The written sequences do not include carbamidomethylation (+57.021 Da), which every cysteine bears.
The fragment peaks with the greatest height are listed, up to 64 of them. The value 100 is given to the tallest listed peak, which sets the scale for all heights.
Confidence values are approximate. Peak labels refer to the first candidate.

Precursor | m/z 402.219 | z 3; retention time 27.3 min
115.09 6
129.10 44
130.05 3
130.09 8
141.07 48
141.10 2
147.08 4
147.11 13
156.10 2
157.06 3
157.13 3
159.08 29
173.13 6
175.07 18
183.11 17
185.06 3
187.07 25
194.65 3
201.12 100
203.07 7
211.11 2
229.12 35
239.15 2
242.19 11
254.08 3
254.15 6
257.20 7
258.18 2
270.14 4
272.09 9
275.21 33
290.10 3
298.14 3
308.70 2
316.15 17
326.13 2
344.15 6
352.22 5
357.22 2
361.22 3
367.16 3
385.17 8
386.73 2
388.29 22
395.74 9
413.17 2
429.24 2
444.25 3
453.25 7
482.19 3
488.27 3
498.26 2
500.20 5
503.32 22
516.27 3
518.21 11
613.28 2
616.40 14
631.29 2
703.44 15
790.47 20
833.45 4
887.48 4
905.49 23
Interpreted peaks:
129.10: y1-H2O
275.21: y2
159.08: a2
187.07: b2
905.49: y8
503.32: y4
388.29: y3
790.47: y7
316.15: internal LDS
703.44: y6
616.40: y5
147.11: y1
272.09: internal DSS-H2O
395.74: y7^2+
130.09: y1-NH3
453.25: y8^2+
257.20: y2-H2O
344.15: internal DLD
352.22: y6^2+
887.48: y8-H2O
298.14: internal LDS-H2O
194.65: y3^2+
290.10: internal DSS
444.25: y8-H2O^2+
308.70: y5^2+
429.24: internal SLDI
258.18: y2-NH3
386.73: y7-H2O^2+
First choice: ADLDSSLDIKK (prob. 0.99)
Mods: none
Formula: C51H89N13O20
Matched intensity: 51%
Backbone bonds with an ion: 9 of 10
Residues whose order the peaks leave open: A1-D2

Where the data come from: Conditions of this sample: run type: standard. MS/MS fragmentation: HCD. These are synthetic peptides, not a digest.